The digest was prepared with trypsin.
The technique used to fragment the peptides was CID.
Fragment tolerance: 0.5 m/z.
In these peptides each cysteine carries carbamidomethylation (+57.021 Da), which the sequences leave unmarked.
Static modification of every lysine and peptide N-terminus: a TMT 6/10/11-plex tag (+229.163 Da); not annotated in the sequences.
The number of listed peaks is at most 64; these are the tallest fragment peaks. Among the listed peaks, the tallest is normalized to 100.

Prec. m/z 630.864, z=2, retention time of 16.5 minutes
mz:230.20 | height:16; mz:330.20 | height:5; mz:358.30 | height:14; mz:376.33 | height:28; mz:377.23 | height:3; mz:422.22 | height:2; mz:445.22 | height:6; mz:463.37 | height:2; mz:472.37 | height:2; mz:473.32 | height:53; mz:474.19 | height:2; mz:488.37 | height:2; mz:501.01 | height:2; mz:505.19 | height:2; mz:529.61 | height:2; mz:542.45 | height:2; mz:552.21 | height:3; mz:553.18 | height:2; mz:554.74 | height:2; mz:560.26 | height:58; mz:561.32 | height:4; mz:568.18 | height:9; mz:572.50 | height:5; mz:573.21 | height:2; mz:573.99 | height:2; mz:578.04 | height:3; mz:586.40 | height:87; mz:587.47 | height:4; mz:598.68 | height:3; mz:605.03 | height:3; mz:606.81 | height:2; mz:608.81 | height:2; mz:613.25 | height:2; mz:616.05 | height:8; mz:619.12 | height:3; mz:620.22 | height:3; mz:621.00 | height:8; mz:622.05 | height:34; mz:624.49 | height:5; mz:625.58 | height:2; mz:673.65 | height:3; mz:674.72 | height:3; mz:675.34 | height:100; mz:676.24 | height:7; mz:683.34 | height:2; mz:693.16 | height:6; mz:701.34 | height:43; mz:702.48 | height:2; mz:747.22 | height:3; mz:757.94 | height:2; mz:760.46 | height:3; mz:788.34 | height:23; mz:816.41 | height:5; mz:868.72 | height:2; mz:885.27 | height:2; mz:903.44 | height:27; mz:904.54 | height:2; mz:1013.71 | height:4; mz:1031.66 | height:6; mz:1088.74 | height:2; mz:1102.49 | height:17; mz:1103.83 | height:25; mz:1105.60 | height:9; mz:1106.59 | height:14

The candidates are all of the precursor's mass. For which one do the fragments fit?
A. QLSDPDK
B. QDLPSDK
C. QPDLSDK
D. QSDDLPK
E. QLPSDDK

D, sequence QSDDLPK.

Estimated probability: 0.99
Assignments:
675.34	b4
586.40	y3
560.26	b3
473.32	y2
701.34	y4
622.05	precursor-H2O²⁺
376.33	y1
903.44	y6
788.34	b5
358.30	b1
676.24	b4 13C
445.22	b2
330.20	a1
816.41	y5
561.32	b3 13C
587.47	y3 13C
377.23	y1 13C
474.19	y2 13C
702.48	y4 13C
904.54	y6 13C